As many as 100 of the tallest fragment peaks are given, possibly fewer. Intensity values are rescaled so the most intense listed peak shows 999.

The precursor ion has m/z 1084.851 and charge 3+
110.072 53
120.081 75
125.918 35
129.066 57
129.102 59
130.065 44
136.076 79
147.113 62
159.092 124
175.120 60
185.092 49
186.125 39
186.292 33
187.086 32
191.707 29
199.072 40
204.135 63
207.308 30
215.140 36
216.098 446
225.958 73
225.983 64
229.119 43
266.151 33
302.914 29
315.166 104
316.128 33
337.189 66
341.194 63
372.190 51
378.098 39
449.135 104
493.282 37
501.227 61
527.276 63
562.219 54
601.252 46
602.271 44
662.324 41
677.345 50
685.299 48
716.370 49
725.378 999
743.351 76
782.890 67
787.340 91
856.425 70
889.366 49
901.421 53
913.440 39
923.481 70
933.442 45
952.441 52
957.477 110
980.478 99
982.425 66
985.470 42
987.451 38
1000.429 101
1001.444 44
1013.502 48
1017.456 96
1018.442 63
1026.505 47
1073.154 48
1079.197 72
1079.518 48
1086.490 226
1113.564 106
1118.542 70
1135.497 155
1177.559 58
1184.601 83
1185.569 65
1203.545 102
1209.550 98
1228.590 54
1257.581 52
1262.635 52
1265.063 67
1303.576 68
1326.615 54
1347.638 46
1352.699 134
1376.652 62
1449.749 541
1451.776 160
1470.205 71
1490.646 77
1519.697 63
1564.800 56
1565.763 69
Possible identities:
* TNVGETSDGGVWWEGLDPPAAGVTLTDWHGK [99%]
PTMs: none | Elemental formula: C145H210N38O48 | Theoretical neutral mass: 3251.5160 Da | Backbone bonds with an ion: 19 of 30 | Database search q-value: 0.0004 | Neutral mass: 3251.531 Da | Stretches of unproven order: T1-N2, S7-V11, W13-L16, P19-A20, G22-V23, T26-D27
Assignments: y1 +K (147.113); y2 +G (204.135); y3 +H (341.194); y4 +W (527.276); y6 +TD (743.351); y7 +L (856.425); y8 +T (957.477); y10 +GV (1113.564); y11 +A (1184.601); y13 +PA (1352.699); y14 +P (1449.749); y14 2+ (725.378); y15 +D (1564.800); y15 2+ (782.890); y20 2+ (1118.542); y26 2+ (1376.652); b2 +TN (216.098); b3 +V (315.166); b4 +G (372.190); b5 +E (501.227); b6 +T (602.271); b11 (1017.456); b12 +W (1203.545); y1-H2O (129.102); y2-H2O (186.125); y14-H2O 2+ (716.370); b2-NH3 (199.072); b11-NH3 (1000.429); internal AG (129.066); internal TL (215.140); internal LD (229.119); internal PPA (266.151); internal WE (316.128); internal PPAA (337.189); Imm-H (110.072); Imm-W (159.092)

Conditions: The sample material stems from Scophthalmus maximus. Conditions of this sample: material: liver lipid droplets; time: 48 hours post-injection; treatment: PBS injection (control). Proteins were subjected to digestion with trypsin. Setup: Q Exactive HF, HCD.